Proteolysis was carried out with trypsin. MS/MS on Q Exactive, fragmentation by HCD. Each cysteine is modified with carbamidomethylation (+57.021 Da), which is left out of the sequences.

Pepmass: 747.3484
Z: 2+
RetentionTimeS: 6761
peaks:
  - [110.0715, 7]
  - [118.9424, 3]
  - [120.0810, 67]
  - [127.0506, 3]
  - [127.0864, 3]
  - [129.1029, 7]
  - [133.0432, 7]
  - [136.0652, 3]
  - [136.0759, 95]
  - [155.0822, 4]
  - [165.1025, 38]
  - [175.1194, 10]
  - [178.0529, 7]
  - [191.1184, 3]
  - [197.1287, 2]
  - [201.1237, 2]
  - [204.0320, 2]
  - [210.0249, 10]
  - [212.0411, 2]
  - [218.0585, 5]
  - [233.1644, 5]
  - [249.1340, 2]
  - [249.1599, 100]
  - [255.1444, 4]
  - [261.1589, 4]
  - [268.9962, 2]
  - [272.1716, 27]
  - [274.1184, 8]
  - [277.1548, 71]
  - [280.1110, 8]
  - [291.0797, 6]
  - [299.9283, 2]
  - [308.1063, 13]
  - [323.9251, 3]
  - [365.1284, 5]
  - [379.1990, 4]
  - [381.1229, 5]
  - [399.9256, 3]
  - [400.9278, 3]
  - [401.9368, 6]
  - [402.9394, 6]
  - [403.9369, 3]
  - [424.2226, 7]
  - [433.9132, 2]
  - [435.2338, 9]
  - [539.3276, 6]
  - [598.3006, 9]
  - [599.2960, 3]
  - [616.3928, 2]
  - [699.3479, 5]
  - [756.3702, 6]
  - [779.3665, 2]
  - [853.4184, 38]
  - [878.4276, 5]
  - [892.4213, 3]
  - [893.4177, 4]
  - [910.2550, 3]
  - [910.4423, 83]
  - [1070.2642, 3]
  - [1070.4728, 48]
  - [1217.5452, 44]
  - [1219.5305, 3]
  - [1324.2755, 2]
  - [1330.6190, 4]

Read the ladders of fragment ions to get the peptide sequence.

The precursor at m/z 747.3484, charge 2+, has a neutral mass of 1492.682 Da.

y series, C-terminal end first, starting from the mass of water plus a proton (19.018):
y1 175.1194: +156.1016 = R
y2 272.1716: +97.0522 = P
y3 435.2338: +163.0622 = Y
y4 598.3006: +163.0668 = Y
y5 699.3479: +101.0473 = T
y6 756.3702: +57.0223 = G
y7 853.4184: +97.0482 = P
y8 910.4423: +57.0239 = G
y9 1070.4728: +160.0305 = C(+57.02)
y10 1217.5452: +147.0724 = F
y11 1330.6190: +113.0738 = L/I
Taking the last y ion from MH+ leaves 163.07 = Y

The b series is read from the N-terminus and starts from a proton (1.007):
b2 277.1548: +276.1475 = a gap (could be L/I + Y, in either order)
b3 424.2226: +147.0678 = F

The match is YLFCGPGTYYPR (calculated mass 1492.681 Da). Caveat: nothing in these steps tells L from I.

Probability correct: 99%
Fragment annotation: y_1+ (175.12), y_2+ (272.17), y_3+ (435.23), y_4+ (598.30), y_5+ (699.35), y_6+ (756.37), y_7+ (853.42), y_8+ (910.44), y_9+ (1070.47), y_10+ (1217.55), y_11+ (1330.62), b_2+ (277.15), b_3+ (424.22), y_2-NH3+ (255.14), y_8-H2O+ (892.42), y_8-NH3+ (893.42), a_2+ (249.16), internal GP-CO (127.09), internal GP (155.08), internal CG (218.06), internal LF-CO (233.16), internal LF (261.16), internal FC-CO (280.11), internal FC (308.11), internal FCG (365.13), immonium F (120.08), immonium C(cam) (133.04), immonium Y (136.08)